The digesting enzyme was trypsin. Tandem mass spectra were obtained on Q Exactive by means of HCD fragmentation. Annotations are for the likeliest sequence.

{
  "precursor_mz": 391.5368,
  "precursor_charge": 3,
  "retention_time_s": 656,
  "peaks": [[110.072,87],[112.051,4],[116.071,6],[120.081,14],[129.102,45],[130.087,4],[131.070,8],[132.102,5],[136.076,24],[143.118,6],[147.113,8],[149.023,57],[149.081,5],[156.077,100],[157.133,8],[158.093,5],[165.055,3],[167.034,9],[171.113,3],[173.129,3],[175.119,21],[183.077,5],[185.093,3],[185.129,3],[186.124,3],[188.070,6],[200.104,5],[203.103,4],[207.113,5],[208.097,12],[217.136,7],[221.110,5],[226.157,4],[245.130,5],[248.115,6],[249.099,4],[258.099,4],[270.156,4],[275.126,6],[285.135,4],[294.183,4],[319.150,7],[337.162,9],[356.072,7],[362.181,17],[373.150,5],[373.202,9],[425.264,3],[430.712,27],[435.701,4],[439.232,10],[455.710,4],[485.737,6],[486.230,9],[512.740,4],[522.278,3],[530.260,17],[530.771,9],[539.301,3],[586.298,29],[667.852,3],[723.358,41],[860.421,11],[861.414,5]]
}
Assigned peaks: imm. H at 110.07; y5 at 723.36; y4 at 586.30; y6²⁺ at 430.71; imm. Y at 136.08; y1 at 175.12; y5²⁺ at 362.18; y8²⁺ at 530.26; imm. F at 120.08; y6 at 860.42; y3 at 439.23; internal-AQH at 337.16; y7-NH3²⁺ at 486.23; a2 at 157.13; y7-H2O²⁺ at 485.74; internal-HH at 275.13; internal-AQ at 200.10; y1-NH3 at 158.09; internal-HF at 285.14; b2 at 185.13
ID: IAQHHFTYR [0.99]
PTMs: none; Precursor error: -0.1 ppm; Share of listed intensity explained: 46%; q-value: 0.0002